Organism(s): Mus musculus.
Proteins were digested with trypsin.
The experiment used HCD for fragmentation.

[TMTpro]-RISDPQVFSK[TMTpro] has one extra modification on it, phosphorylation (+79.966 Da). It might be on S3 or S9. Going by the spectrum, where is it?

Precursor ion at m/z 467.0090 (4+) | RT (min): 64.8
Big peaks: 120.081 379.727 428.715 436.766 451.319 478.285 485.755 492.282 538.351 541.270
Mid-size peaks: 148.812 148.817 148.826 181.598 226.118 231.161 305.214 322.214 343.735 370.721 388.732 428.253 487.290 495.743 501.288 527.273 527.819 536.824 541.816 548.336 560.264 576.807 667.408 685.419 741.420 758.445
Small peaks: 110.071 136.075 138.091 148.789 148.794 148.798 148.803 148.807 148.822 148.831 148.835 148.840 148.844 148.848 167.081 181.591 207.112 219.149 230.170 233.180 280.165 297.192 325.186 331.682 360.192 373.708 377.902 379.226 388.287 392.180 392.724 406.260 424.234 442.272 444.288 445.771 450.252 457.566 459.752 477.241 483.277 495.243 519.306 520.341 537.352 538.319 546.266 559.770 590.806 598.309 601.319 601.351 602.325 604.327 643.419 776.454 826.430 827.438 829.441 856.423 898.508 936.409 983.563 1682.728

The modified site is S3, giving [TMTpro]-RIS[Phospho]DPQVFSK[TMTpro]. For b4^2 at 428.715, y2 at 538.351 and b6^2 at 541.270, S3 gives a match and placement on S9 gives none.

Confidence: confident
Assigned peaks: 451.319 [y1 +K[TMTpro]] | 538.351 [y2 +S] | 685.419 [y3 +F] | 231.161 [b1^2 +[TMTpro]-R] | 856.423 [b4 +IS[Phospho]D] | 428.715 [b4^2] | 477.241 [b5^2 +P] | 541.270 [b6^2 +Q] | 590.806 [b7^2 +V] | 520.341 [y2-H2O] | 667.408 [y3-H2O] | 643.419 [b3-H3PO4] | 322.214 [b3-H3PO4^2] | 758.445 [b4-H3PO4] | 379.727 [b4-H3PO4^2] | 428.253 [b5-H3PO4^2] | 983.563 [b6-H3PO4] | 492.282 [b6-H3PO4^2] | 541.816 [b7-H3PO4^2] | 226.118 [internal PQ] | 325.186 [internal PQV] | 120.081 [F immonium] | 305.214 [intact tag]